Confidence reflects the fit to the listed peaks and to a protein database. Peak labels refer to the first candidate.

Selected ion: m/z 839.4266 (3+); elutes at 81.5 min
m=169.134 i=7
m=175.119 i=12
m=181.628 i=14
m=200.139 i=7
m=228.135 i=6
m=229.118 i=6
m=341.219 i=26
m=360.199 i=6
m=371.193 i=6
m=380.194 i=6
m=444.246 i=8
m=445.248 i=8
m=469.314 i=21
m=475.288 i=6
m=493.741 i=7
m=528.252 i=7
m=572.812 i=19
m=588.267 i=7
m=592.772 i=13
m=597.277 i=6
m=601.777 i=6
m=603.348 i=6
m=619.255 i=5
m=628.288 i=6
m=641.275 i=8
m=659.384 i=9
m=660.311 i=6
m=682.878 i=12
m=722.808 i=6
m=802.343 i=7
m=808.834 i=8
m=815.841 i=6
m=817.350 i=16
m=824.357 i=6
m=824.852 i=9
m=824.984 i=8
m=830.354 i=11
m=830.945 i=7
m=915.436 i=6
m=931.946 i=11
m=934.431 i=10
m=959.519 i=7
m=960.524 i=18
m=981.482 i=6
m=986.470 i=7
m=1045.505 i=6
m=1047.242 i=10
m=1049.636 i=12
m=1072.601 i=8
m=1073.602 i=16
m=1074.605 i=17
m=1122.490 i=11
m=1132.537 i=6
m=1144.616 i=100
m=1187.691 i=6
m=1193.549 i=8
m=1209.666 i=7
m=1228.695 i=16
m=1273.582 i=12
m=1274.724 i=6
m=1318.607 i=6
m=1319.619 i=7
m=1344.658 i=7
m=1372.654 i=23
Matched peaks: 175.119 = y1 +R | 360.199 = y3 +GQ | 659.384 = y6 +SVL | 960.524 = y9 +GML | 1144.616 = y11 +PS | 572.812 = y11^2 | 915.436 = b8 | 986.470 = b9 +A | 493.741 = b9^2 | 601.777 = b11^2 +SE | 1273.582 = b12 +A | 1372.654 = b13 +V | 528.252 = b10-H2O^2 | 592.772 = b11-H2O^2 | 628.288 = b12-H2O^2 | 1344.658 = a13
Best hit: VRAEAMQEASEAVPSGMLSVLGQR
P(correct): 90%
Matched intensity: 37%
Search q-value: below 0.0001
Measured neutral mass: 2515.258 Da
Stretches of unproven order: V1-E8, S10-E11, P14-S15, G16-L18, S19-L21, G22-Q23
Probable co-eluting peptide: MGAGSSIIENLQSQLK (2+), giving 475.288 = y4 | 603.348 = y5 | 959.519 = y8 | 1072.601 = y9

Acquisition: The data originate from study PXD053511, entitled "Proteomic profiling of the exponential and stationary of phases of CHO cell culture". The sample was obtained from Cricetulus griseus. Sample conditions: strain: CHO-K1GS (non-antibody producing); material: cell pellet; medium: CD FortiCHO with 4 mM L-glutamine; treatment: cycloheximide before harvest; dose: 100 µg/ml for 5 min; time: 96 h (exponential phase). Proteolytic enzyme: trypsin. Fragmentation was carried out by HCD, with Orbitrap Eclipse as the instrument.